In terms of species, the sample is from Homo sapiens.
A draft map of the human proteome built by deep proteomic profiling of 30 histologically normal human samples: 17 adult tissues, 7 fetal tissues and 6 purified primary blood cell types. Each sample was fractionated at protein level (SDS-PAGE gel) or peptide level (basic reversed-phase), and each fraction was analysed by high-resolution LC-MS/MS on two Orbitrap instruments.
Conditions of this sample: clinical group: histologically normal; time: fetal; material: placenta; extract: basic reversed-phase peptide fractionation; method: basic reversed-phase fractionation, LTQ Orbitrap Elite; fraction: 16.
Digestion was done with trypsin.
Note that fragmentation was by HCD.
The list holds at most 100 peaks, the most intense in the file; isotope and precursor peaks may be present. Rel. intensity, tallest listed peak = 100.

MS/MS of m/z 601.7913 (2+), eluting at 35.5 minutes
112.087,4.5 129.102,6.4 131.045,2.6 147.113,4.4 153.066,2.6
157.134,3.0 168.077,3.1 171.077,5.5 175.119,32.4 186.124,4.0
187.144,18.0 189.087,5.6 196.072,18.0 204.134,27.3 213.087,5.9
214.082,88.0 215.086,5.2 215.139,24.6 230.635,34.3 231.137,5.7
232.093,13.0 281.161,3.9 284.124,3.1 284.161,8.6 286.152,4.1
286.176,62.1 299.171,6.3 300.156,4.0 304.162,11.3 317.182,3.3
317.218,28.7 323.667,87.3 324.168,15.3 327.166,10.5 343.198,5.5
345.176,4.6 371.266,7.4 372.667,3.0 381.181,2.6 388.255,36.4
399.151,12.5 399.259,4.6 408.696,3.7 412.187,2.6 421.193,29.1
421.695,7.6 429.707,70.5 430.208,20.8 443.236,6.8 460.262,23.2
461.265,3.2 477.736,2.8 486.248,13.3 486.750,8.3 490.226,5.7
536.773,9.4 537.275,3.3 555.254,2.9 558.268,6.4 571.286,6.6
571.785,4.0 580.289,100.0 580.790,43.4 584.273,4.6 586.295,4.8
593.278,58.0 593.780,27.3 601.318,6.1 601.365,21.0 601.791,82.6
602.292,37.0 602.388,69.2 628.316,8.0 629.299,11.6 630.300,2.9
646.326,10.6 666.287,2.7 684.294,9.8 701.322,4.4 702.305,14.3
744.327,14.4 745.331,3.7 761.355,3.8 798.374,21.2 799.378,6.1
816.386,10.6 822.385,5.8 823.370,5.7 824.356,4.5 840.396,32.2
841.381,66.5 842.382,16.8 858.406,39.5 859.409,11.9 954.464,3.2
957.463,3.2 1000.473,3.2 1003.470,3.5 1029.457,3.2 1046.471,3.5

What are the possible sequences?
(+43.01)-STLPDADRER
Confidence: near certain

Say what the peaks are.
y1 at 175.119, y2 at 304.162, y3 at 460.262, y5 at 646.326, y5^2+ at 323.667, y6 at 761.355, y6^2+ at 381.181, y7 at 858.406, y7^2+ at 429.707, y8^2+ at 486.248, y9^2+ at 536.773, b1 at 131.045, b2 at 232.093, b3 at 345.176, y2-H2O at 286.152, y3-NH3 at 443.236, y4-NH3 at 558.268, y5-H2O at 628.316, y5-NH3 at 629.299, y6-NH3 at 744.327, y6-NH3^2+ at 372.667, y7-H2O at 840.396, y7-NH3 at 841.381, y7-NH3^2+ at 421.193, y8-NH3 at 954.464, y8-NH3^2+ at 477.736, b2-H2O at 214.082, b3-H2O at 327.166, a3 at 317.182, parent-NH3^2+ at 593.278, parent^2+ at 601.791, internal TL-CO at 187.144, internal PD at 213.087, internal TL at 215.139, internal PDA at 284.124, internal PDAD at 399.151, internal PDADR at 555.254, internal PDADRE at 684.294, immonium R-NH3 at 112.087, b2-H2O isotope at 215.086, y5^2+ isotope at 324.168, y7-NH3^2+ isotope at 421.695, y7^2+ isotope at 430.208, y3 isotope at 461.265, y8^2+ isotope at 486.750, y9^2+ isotope at 537.275, parent-NH3^2+ isotope at 593.780, parent^2+ isotope at 602.292, y5-NH3 isotope at 630.300, y6-NH3 isotope at 745.331, y7-NH3 isotope at 842.382, y7 isotope at 859.409

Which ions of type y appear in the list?
y1, y2, y3, y5, y6, y7, y8 and y9.